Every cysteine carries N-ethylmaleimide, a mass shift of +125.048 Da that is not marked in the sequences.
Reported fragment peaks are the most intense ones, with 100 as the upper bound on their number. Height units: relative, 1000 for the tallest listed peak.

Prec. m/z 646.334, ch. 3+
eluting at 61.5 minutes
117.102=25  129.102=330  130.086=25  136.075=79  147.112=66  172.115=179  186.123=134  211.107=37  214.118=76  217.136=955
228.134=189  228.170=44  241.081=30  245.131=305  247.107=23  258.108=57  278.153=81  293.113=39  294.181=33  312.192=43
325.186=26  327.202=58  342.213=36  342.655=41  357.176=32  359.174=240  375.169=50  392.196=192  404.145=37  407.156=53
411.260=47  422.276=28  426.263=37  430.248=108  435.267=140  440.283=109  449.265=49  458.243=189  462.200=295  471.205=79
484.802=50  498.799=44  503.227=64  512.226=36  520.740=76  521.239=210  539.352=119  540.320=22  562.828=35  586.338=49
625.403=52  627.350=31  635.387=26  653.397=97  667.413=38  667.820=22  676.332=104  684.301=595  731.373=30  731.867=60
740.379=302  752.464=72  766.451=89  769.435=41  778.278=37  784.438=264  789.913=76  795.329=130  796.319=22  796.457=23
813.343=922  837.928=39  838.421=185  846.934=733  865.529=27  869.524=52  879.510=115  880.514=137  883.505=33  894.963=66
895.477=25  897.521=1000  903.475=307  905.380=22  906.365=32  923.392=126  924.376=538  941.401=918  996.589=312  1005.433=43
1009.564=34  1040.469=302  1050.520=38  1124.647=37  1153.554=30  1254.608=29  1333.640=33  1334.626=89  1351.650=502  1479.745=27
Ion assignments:
b8+	897.521
a2+	217.136
y6+	813.343
y7+	941.401
y14++	846.934
y5+	684.301
y7-NH3+	924.376
y11+	1351.650
y1-H2O+	129.102
b9+	996.589
y15++	903.475
b2+	245.131
y12++	740.379
y8+	1040.469
y7-H2O++	462.200
b7+	784.438
b3+	359.174
y4+	521.239
y3+	392.196
internal LN	228.134
b4+	458.243
y14-NH3++	838.421
internal NV-CO	186.123
y6-H2O+	795.329
y7-H2O+	923.392
b8-H2O+	879.510
internal KPTI	440.283
a4+	430.248
y11++	676.332
y11-NH3+	1334.626
y2+	278.153
y7++	471.205
Y immonium	136.075
y8++	520.740
y13++	789.913
internal NV	214.118
y15-NH3++	894.963
y1+	147.112
y4-H2O+	503.227
y12-NH3++	731.867
internal LNV	327.202
internal QE	258.108
internal YEN	407.156
a8+	869.524
y3-NH3+	375.169
b5+	586.338
b8++	449.265
internal PTIV	411.260
internal VK	228.170
b9++	498.799
internal PTI	312.192
y5++	342.655
internal EY	293.113
y14-H2O++	837.928
b10+	1124.647
y8-NH3++	512.226
internal NVK	342.213
b10++	562.828
y11-H2O+	1333.640
internal PTI-H2O	294.181
internal VQE	357.176
b11++	627.350
y9+	1153.554
y12-H2O++	731.373
y10+	1254.608
y12+	1479.745
y1-NH3+	130.086
y6-NH3+	796.319
y11-NH3++	667.820
Top hit: MLNVKPTIVQEYENMK
How sure: high, 99%
Calculated mass: 1935.9798 Da
Share of listed intensity explained: 89%
Bonds covered: 15 of 15
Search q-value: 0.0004
Precursor neutral mass: 1935.980 Da
Order taken from the database: none

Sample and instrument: The study's record names Yarrowia lipolytica and Rhodotorula toruloides. Cryomilled cells lysed in SDS, reduced, NEM-alkylated, methanol-chloroform precipitated, UPS2 spiked, LysC/trypsin digested, medium-pH reverse-phase fractionated into 24 fractions; label-free DDA on nLC-1200 with Orbitrap Fusion Lumos, 90-min gradient. Digestion was done with trypsin. Fragmentation was carried out by HCD.